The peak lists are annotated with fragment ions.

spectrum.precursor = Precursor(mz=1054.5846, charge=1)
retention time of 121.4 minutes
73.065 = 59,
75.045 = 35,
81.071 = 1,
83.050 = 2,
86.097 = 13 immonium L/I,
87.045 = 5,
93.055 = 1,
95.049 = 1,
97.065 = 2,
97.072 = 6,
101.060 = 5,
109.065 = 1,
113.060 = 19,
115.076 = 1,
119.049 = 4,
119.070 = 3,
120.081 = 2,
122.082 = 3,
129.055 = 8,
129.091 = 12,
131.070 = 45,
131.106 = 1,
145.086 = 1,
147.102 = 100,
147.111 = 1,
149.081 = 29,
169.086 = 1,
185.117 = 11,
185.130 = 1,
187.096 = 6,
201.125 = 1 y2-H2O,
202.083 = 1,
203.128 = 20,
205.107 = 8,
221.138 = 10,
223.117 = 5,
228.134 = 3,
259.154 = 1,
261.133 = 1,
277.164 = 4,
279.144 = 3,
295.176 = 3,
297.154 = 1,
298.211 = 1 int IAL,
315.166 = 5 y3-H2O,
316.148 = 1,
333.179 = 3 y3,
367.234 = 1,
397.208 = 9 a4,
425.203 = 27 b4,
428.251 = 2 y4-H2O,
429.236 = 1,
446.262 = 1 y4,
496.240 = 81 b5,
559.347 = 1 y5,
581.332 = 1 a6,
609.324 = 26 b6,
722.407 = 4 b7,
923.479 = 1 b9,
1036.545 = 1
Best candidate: (pyro)-QEAIALINSL
ID confidence: 0.90
Formula: C47H79N11O16
Calculated monoisotopic mass: 1053.5706 Da
Error: +6.4 ppm
Explained intensity: 29%
Backbone bonds with an ion: 5 of 9
Protein: Glucose-induced degradation protein 8 homolog (GID8, Q9NWU2)
Observed mass: 1053.577 Da

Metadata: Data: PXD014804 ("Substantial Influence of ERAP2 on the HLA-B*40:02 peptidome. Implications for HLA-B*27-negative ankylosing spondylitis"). The sample comes from Homo sapiens. Digestion protocol: none (no protease). Fragment spectra were generated by HCD and measured on Q Exactive.